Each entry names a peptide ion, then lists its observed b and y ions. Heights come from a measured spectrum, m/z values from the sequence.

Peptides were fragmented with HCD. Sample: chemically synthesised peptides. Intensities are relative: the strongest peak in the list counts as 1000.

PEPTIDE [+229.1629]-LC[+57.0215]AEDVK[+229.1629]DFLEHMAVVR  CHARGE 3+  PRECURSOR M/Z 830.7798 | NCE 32
175.119/380 (y1), 274.187/30 (y2), 343.254/260 (b1), 373.256/40 (y3), 444.293/40 (y4)
503.285/60 (b2), 574.322/40 (b3), 575.333/60 (y5), 637.863/140 (b7++), 695.376/850 (b8++)
703.365/100 (b4), 712.392/240 (y6), 768.910/140 (b9++), 787.440/190 (y11++), 818.392/560 (b5)
825.452/480 (b10++), 836.974/1000 (y12++), 841.435/90 (y7), 889.974/420 (b11++), 894.487/90 (y13++)
917.460/40 (b6), 954.519/90 (y8), 958.503/160 (b12++), 959.009/150 (y14++), 994.527/80 (y15++)
1024.023/70 (b13++), 1059.542/180 (b14++), 1074.543/310 (y16++), 1101.587/420 (y9), 1109.076/150 (b15++)
1158.610/290 (b16++), 1216.614/100 (y10)

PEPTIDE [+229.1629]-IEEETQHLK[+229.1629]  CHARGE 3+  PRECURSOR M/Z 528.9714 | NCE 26
313.713/720 (y3++), 376.276/700 (y1), 377.742/70 (y4++), 428.266/250 (y5++), 472.297/60 (b2)
489.360/780 (y2), 492.787/170 (y6++), 548.777/1000 (b7++), 557.309/60 (y7++), 601.339/150 (b3)
605.319/430 (b8++), 621.830/20 (y8++), 626.419/420 (y3), 730.382/340 (b4), 754.477/10 (y4)
831.430/180 (b5), 959.488/500 (b6)

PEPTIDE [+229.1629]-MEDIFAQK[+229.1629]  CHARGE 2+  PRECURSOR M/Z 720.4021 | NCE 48
361.211/230 (b1), 376.276/120 (y1), 490.253/230 (b2), 504.334/40 (y2), 575.371/30 (y3)
605.280/1000 (b3), 718.364/70 (b4), 722.440/10 (y4), 865.433/20 (b5)

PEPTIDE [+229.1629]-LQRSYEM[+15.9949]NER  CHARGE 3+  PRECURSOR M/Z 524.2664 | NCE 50
175.119/1000 (y1), 304.162/110 (y2), 314.211/250 (b3++), 343.254/680 (b1), 357.727/130 (b4++)
418.204/210 (y3), 429.177/10 (y6++), 439.258/120 (b5++), 471.313/420 (b2), 503.780/240 (b6++)
627.414/10 (b3), 714.446/10 (b4), 877.509/30 (b5), 1006.552/30 (b6)

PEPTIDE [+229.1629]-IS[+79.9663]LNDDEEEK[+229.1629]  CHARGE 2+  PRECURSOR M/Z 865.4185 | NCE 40
343.254/780 (b1), 376.276/1000 (y1), 505.318/460 (y2), 634.361/230 (y3), 763.404/390 (y4)
878.430/350 (y5), 993.457/120 (y6), 1107.500/120 (y7)

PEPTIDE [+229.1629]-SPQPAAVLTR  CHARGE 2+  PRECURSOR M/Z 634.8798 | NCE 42
175.119/820 (y1), 276.167/160 (y2), 317.202/960 (b1), 364.227/20 (y7++), 389.251/150 (y3)
414.255/30 (b2), 488.319/100 (y4), 542.314/1000 (b3), 559.356/120 (y5), 630.393/100 (y6)
639.366/30 (b4), 710.403/440 (b5), 727.446/830 (y7), 781.441/620 (b6), 855.505/90 (y8)
880.509/200 (b7), 952.557/900 (y9), 993.593/50 (b8)

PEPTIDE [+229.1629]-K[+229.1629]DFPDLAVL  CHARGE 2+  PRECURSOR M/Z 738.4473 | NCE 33
231.170/30 (y2), 473.792/20 (b4++), 531.305/620 (b5++), 587.847/360 (b6++), 623.366/1000 (b7++)
672.900/390 (b8++), 702.455/60 (b2), 774.440/10 (y7), 849.523/20 (b3), 1061.603/30 (b5)
1174.687/20 (b6), 1245.724/40 (b7)

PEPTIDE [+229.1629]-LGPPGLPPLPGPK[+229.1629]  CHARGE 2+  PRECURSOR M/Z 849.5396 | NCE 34
343.254/250 (b1), 376.276/50 (y1), 400.276/250 (b2), 467.800/190 (y7++), 473.328/200 (y2)
497.328/80 (b3), 530.350/80 (y3), 627.403/1000 (y4), 649.905/80 (y11++), 651.403/310 (b5)
678.416/10 (y12++), 740.487/80 (y5), 764.487/580 (b6), 837.540/110 (y6), 861.540/30 (b7)
934.592/780 (y7), 958.592/20 (b8), 1047.676/20 (y8), 1071.676/130 (b9), 1104.698/20 (y9)
1201.751/50 (y10), 1225.751/20 (b11), 1298.803/60 (y11), 1355.825/50 (y12)

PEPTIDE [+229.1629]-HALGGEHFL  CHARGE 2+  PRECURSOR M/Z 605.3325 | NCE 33
279.170/90 (y2), 367.229/50 (b1), 397.722/100 (b6++), 416.229/80 (y3), 438.266/60 (b2)
466.251/1000 (b7++), 539.785/240 (b8++), 551.350/60 (b3), 608.372/30 (b4), 659.315/20 (y6)
665.393/50 (b5), 772.399/10 (y7), 794.436/590 (b6), 843.436/20 (y8), 931.495/90 (b7)

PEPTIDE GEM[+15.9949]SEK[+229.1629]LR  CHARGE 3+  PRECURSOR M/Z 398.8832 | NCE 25
175.119/120 (y1), 187.071/260 (b2), 288.203/40 (y2), 323.234/110 (y3++), 334.107/30 (b3)
387.755/120 (y4++), 431.271/730 (y5++), 504.789/1000 (y6++)

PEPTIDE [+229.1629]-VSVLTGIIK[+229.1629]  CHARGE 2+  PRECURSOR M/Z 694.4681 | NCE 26
329.239/1000 (b1), 376.276/700 (y1), 416.271/280 (b2), 489.360/590 (y2), 515.339/560 (b3)
602.444/90 (y3), 628.423/860 (b4), 659.465/860 (y4), 729.471/750 (b5), 760.513/890 (y5)
786.492/150 (b6), 873.597/770 (y6), 899.576/610 (b7), 972.665/250 (y7), 1012.660/540 (b8)
1059.698/1000 (y8)

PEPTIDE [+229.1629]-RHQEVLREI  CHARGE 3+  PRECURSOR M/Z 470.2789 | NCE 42
132.102/160 (y1), 193.639/120 (b1++), 262.169/350 (b2++), 326.198/90 (b3++), 386.271/170 (b1)
390.719/1000 (b4++), 417.246/420 (y3), 440.254/620 (b5++), 496.796/380 (b6++), 512.283/70 (y8++)
530.330/310 (y4), 629.398/310 (y5), 758.441/300 (y6), 780.431/90 (b4), 879.500/50 (b5)
886.499/210 (y7), 1023.558/110 (y8)